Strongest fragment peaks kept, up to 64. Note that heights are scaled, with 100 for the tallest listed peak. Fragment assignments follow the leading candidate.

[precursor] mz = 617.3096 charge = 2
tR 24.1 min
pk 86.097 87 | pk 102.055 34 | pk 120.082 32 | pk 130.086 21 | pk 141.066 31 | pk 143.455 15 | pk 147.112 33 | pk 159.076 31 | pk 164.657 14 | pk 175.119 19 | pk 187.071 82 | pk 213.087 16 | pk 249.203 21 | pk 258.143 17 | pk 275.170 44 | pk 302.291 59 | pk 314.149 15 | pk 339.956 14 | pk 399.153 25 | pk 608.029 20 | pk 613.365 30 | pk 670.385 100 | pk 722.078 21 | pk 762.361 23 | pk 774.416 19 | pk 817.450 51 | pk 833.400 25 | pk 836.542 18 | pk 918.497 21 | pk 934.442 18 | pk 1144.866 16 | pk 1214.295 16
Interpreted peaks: 102.055 is immonium E, 120.082 is immonium F, 130.086 is y1-NH3, 147.112 is y1, 159.076 is a2, 187.071 is b2, 258.143 is y3-NH3, 275.170 is y3, 399.153 is b4-H2O, 613.365 is y7, 670.385 is y8, 817.450 is y9, 918.497 is y10
ID: ADETFGPAAVGAK [0.99]
Share of listed intensity explained: 53%
Bonds covered: 7 of 12
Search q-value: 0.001
Observed mass: 1232.605 Da
Residues whose order the peaks leave open: A1-D2, P7-V10, G11-A12

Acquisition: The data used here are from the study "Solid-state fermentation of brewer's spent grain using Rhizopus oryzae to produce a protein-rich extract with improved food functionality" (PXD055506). The study covers Hordeum vulgare and Rhizopus arrhizus. Sample details: treatment: solid-state fermentation with Rhizopus oryzae; material: brewer's spent grain. The digestion used trypsin. Acquisition: HCD on Q Exactive HF.